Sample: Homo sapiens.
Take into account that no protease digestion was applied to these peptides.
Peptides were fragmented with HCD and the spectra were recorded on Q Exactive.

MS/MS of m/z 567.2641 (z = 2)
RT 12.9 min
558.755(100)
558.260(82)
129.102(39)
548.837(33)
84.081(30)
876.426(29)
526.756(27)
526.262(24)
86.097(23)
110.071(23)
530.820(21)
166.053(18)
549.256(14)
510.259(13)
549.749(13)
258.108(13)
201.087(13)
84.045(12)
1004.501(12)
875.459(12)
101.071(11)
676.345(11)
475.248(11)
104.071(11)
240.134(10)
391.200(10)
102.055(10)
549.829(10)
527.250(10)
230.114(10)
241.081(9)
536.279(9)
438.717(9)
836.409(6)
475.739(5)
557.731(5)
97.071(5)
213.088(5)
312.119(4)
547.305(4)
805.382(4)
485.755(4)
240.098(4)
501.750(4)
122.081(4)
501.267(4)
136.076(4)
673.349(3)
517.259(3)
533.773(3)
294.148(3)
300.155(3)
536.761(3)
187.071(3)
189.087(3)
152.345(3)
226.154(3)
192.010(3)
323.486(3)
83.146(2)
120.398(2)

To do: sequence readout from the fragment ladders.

For the precursor at m/z 567.2641 in charge state 2+, the neutral mass is 1132.514 Da.

y ions in order from the C-terminus, measured from water plus a proton (19.018):
y1 166.053: +147.035 = M(+15.99)
y2 294.148: +128.095 = K
y3 391.200: +97.052 = P
y4 547.305: +156.105 = R
y5 676.345: +129.040 = E
y6 805.382: +129.037 = E
y7 876.426: +71.044 = A
Delta (MH+ - last y): 257.09 = a mass that would fit E + Q

Result: (257.09 Da)AEERPKM[+15.9949], incomplete where a mass is shown.

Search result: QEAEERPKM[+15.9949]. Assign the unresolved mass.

257.09 Da is QE, whose residues add up to 257.101.
Its calculated mass is 1132.518 Da, and the precursor gives 1132.514.

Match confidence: 0.99
Labelled peaks: 166.053: y1; 294.148: y2; 391.200: y3; 547.305: y4; 676.345: y5; 805.382: y6; 876.426: y7; 438.717: y7++; 258.108: b2; 240.098: b2-H2O; 241.081: b2-NH3; 312.119: b3-NH3; 475.739: b8-H2O++; 101.071: a1; 230.114: a2; 558.260: parent-H2O++; 558.755: parent-NH3++; 201.087: internal-EA; 226.154: internal-PK; 84.045: Imm-E-H2O; 84.081: Imm-K-NH3; 102.055: Imm-E